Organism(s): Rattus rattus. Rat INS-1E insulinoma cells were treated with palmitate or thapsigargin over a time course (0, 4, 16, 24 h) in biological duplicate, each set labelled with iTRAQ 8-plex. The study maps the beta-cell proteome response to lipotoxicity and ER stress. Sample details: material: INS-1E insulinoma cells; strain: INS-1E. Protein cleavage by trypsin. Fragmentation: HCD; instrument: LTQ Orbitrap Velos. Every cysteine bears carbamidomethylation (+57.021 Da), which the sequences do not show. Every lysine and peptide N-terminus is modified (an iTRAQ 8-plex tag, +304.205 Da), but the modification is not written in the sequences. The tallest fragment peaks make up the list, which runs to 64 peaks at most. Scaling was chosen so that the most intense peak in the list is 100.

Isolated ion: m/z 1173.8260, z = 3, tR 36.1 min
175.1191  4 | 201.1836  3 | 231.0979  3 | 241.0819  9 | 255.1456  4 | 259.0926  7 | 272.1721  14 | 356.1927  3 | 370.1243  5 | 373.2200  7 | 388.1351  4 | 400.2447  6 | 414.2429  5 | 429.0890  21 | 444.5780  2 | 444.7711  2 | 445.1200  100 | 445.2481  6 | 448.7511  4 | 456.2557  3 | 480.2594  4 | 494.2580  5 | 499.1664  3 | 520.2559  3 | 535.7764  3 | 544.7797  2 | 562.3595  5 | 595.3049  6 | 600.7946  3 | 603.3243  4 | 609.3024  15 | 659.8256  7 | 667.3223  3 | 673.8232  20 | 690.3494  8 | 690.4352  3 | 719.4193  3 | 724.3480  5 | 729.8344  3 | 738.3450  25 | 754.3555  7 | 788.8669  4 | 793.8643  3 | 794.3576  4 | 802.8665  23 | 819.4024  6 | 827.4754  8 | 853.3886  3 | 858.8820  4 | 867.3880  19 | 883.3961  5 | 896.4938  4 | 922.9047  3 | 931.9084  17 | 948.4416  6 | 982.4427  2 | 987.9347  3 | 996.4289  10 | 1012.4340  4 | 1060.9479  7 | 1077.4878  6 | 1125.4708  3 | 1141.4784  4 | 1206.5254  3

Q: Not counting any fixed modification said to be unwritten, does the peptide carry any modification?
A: Yep: oxidation on M22.

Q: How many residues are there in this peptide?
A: 25 residues.

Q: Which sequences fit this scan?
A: TRQHCTEEEEEEEEEEEEESFM[+15.9949]TPR
Reliability: high

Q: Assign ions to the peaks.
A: y1+ at 175.1191, int TE at 231.0979, int EE-H2O at 241.0819, y2-NH3+ at 255.1456, int EE at 259.0926, y2+ at 272.1721, y3-NH3+ at 356.1927, int EEE-H2O at 370.1243, y3+ at 373.2200, int EEE at 388.1351, b4++ at 414.2429, y4-CH4SO+ at 456.2557, b5++ at 494.2580, y4+ at 520.2559, b6-H2O++ at 535.7764, b6++ at 544.7797, b2+ at 562.3595, b7-NH3++ at 600.7946, y5-CH4SO+ at 603.3243, b7++ at 609.3024, y5+ at 667.3223, b8++ at 673.8232, y6-CH4SO+ at 690.3494, b9-NH3++ at 729.8344, b9++ at 738.3450, y6+ at 754.3555, b10-H2O++ at 793.8643, b10-NH3++ at 794.3576, b10++ at 802.8665, y7-CH4SO+ at 819.4024, b4+ at 827.4754, b11-NH3++ at 858.8820, b11++ at 867.3880, y7+ at 883.3961, b12-H2O++ at 922.9047, b12++ at 931.9084, y8-CH4SO+ at 948.4416, b13++ at 996.4289, y8+ at 1012.4340, b14++ at 1060.9479, y9-CH4SO+ at 1077.4878, b15++ at 1125.4708, y9+ at 1141.4784, y10-CH4SO+ at 1206.5254

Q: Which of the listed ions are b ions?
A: b2, b4, b5, b6, b7, b8, b9, b10, b11, b12, b13, b14 and b15.

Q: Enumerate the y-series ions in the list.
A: y1, y2, y3, y4, y5, y6, y7, y8 and y9.

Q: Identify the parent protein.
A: Protein phosphatase 4, regulatory subunit 2 (Ppp4r2, D4A8H5, Rattus norvegicus), residues 291 to 315.